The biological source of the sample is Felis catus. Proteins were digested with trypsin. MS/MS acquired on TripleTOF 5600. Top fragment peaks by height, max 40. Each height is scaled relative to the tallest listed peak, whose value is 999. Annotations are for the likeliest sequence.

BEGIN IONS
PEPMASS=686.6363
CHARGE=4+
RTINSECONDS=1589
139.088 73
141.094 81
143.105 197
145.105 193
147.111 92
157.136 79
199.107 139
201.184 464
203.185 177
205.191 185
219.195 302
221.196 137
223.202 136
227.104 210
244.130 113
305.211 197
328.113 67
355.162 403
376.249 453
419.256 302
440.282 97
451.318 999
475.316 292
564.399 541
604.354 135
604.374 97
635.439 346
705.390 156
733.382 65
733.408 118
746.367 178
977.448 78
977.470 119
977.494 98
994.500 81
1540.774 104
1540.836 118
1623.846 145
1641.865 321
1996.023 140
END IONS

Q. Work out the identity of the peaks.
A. 451.318 y1; 564.399 y2; 635.439 y3; 376.249 b1; 475.316 b2; 604.354 b3; 733.408 b4; 977.470 b6; 705.390 b7²⁺; 1540.836 b8; 1641.865 b9; 1996.023 b12; 1623.846 b9-H2O; 199.107 internal TP; 227.104 internal PE; 355.162 internal PEQ; 305.211 whole tag

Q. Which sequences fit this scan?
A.
- (itraq8)-AVEEEDK(itraq8)MTPEQLAIK(itraq8) - confident

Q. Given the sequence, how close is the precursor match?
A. The m/z should be 686.6383 in theory, so the error is -2.9 ppm.

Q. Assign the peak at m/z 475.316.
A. For m/z 475.316, the assignment is b2: the first 2 residues (AV), charge 1+.

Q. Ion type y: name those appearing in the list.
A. y1, y2 and y3.

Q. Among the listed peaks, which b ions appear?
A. b1, b2, b3, b4, b6, b7, b8, b9 and b12.